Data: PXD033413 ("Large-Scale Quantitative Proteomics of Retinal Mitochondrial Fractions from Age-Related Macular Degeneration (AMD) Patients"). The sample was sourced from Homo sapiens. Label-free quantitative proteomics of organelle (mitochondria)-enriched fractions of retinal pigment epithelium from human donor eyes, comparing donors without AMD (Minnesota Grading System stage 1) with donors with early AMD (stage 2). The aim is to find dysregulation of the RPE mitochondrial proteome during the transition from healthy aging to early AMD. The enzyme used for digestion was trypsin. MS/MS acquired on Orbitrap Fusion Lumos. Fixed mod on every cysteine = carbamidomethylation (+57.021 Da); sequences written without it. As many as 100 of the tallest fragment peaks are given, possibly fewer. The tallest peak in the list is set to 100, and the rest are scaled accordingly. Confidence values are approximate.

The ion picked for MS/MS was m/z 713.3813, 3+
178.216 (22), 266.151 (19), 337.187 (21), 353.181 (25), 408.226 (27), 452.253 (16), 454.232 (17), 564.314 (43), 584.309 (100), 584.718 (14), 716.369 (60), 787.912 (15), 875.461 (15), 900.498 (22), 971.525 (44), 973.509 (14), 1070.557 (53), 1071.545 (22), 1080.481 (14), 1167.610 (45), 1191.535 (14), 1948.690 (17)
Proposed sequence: PAPVAQPPAAAPPSAVGSSAAAPR (high)
Modifications: none; Error: -2.8 ppm; Bonds covered: 8 of 23; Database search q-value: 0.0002
Matched peaks: b3 (266.151) | PPAA internal (337.187) | APPS internal (353.181) | y9++ (408.226) | PPSAV internal (452.253) | b6 (564.314) | y13++ (584.309) | y8 (716.369) | y18++ (787.912) | b10 (900.498) | b11 (971.525) | y11 (973.509) | y12 (1070.557) | y13 (1167.610)